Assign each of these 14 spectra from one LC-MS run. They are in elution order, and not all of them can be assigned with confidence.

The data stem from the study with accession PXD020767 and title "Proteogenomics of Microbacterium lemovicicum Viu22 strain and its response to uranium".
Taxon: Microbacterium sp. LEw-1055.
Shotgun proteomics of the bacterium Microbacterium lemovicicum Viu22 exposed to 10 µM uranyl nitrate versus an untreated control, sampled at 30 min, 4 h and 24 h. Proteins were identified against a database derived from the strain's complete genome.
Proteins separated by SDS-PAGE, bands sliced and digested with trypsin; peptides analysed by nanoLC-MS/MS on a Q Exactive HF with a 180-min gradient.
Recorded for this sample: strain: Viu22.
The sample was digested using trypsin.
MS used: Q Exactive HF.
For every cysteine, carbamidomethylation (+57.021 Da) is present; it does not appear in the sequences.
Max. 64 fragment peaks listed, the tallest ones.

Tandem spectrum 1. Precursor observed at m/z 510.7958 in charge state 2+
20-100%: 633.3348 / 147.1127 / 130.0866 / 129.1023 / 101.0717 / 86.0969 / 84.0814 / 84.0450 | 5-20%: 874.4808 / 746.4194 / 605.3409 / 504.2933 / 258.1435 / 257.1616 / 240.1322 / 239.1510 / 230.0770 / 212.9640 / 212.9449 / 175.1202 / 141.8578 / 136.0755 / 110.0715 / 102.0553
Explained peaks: 84.05 -> immonium E-H2O, 84.08 -> immonium K-NH3, 86.10 -> immonium L/I, 101.07 -> immonium Q, 102.06 -> immonium E, 129.10 -> y1-H2O, 130.09 -> y1-NH3, 136.08 -> immonium Y, 147.11 -> y1, 257.16 -> y2-H2O, 258.14 -> y2-NH3, 504.29 -> b4, 605.34 -> a5, 633.33 -> b5, 746.42 -> b6, 874.48 -> b7
Peptide matches:
1. RLAYEIQK [90%]

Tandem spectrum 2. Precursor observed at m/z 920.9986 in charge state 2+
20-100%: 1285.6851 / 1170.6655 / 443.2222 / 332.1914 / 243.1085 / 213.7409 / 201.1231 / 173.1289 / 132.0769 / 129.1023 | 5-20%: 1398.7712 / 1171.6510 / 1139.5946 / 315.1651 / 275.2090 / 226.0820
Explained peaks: 129.10 -> y1-H2O, 173.13 -> a2, 201.12 -> b2, 243.11 -> int(NQ), 275.21 -> y2, 315.17 -> b3, 443.22 -> b4, 1170.67 -> y10, 1285.69 -> y11, 1398.77 -> y12
Peptide matches:
1. SLNQIDAENNRPTLKK [90%]

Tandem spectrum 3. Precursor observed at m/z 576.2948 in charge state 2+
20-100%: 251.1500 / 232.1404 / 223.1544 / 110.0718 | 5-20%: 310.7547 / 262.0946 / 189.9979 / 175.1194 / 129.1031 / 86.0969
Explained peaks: 86.10 -> immonium L/I, 110.07 -> immonium H, 175.12 -> y1, 223.15 -> a2, 232.14 -> y2, 251.15 -> b2
Peptide matches:
1. HLDAALSPDGR [60%]

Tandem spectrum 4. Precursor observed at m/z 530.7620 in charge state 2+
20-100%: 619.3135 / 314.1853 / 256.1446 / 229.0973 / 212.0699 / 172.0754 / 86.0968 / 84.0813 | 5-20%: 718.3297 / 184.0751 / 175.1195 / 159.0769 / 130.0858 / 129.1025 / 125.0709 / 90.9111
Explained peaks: 159.08 -> b2, 175.12 -> y1, 619.31 -> y6
Peptide matches:
1. SAPWTQTGGR [70%]

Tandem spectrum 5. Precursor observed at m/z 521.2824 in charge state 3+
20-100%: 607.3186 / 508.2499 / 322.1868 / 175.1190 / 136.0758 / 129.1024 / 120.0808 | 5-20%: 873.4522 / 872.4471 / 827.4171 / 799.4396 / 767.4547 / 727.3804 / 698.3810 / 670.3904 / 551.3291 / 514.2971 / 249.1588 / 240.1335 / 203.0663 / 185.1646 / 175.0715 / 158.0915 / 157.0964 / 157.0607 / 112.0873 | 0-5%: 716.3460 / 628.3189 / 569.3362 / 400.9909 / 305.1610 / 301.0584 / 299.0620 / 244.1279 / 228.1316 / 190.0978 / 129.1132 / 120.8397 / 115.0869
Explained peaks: none made
Peptide matches: not identified

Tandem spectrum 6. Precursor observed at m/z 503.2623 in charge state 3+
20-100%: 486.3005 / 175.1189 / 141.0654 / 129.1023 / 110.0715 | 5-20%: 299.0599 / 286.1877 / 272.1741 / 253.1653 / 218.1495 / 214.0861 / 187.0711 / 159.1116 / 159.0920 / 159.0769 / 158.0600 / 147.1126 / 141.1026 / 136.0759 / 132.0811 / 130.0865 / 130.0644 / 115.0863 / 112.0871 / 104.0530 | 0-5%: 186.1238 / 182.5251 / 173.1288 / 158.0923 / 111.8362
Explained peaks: none made
Peptide matches: none found

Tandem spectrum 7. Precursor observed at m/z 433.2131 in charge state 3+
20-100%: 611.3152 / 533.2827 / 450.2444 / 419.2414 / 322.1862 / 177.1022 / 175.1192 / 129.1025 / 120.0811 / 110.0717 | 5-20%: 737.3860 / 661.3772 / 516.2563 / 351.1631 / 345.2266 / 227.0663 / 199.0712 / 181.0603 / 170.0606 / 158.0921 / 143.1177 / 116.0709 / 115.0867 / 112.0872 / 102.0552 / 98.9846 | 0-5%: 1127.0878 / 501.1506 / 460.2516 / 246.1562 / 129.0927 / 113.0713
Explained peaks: none made
Peptide matches: unknown

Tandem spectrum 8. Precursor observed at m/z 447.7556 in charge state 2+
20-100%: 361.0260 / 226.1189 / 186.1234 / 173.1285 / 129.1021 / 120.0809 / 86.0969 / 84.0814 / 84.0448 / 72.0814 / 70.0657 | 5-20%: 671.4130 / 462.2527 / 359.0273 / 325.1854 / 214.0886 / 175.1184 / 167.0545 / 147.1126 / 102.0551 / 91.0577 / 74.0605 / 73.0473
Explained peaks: none made
Peptide matches: unidentified

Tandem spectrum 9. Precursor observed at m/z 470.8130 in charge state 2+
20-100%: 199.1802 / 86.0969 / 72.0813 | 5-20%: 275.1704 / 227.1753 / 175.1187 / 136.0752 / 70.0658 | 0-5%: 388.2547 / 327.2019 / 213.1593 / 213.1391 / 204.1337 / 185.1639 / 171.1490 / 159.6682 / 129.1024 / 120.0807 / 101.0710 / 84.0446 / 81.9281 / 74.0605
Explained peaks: 72.08 -> immonium V, 84.04 -> immonium Q-NH3, 86.10 -> immonium L/I, 101.07 -> immonium Q, 129.10 -> y1-H2O, 185.16 -> int(IV-CO), 199.18 -> a2, 204.13 -> y2, 213.16 -> int(IV), 227.18 -> b2, 275.17 -> y3, 327.20 -> int(VVQ), 388.25 -> y4
Peptide matches:
1. LIVVQLAGK [65%]

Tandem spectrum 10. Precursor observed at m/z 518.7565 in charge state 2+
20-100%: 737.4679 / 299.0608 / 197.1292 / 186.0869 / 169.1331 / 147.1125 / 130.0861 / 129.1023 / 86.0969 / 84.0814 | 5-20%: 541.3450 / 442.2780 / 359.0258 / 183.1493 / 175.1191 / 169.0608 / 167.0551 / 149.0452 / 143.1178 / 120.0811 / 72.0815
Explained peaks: none made
Peptide matches: unassigned

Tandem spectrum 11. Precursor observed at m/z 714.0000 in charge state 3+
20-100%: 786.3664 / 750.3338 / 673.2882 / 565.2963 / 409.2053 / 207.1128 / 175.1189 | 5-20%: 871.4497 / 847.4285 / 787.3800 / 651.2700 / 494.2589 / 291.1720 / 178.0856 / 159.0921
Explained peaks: 409.21 -> y3, 565.30 -> y5, 673.29 -> b6, 786.37 -> b7
Peptide matches:
1. TREGNDLIAEM[Oxidation]EEAGVFDK [60%]

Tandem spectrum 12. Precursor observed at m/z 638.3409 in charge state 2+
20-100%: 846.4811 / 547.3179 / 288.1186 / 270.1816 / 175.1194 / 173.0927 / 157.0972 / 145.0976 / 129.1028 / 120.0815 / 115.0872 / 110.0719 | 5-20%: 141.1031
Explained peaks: 145.10 -> a2, 173.09 -> b2, 175.12 -> y1, 288.12 -> b3, 547.32 -> y5, 846.48 -> y7
Peptide matches:
1. TADAAWLVSSVR [80%]

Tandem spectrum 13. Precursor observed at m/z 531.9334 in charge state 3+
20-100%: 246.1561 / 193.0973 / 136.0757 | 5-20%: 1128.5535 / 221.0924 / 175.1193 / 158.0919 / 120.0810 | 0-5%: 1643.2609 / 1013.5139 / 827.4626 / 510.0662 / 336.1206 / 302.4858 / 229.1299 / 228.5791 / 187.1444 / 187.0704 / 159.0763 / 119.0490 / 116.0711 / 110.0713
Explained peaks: 136.08 -> immonium Y, 158.09 -> y1-NH3, 159.08 -> int(DA-CO), 175.12 -> y1, 187.07 -> int(DA), 193.10 -> a2, 221.09 -> b2, 229.13 -> y2-NH3, 246.16 -> y2, 336.12 -> b3
Peptide matches:
1. GYDADTLREIVDAR [90%]

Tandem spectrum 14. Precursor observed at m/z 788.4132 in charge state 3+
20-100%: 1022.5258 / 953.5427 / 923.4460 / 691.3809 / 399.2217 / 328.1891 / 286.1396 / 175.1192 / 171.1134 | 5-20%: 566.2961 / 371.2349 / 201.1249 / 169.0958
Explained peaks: 175.12 -> y1, 328.19 -> int(LVD), 371.23 -> a3, 566.30 -> y4, 923.45 -> y7, 953.54 -> b8, 1022.53 -> y8
Peptide matches:
1. ERIVQLVDPGSFVELDEYVR [90%]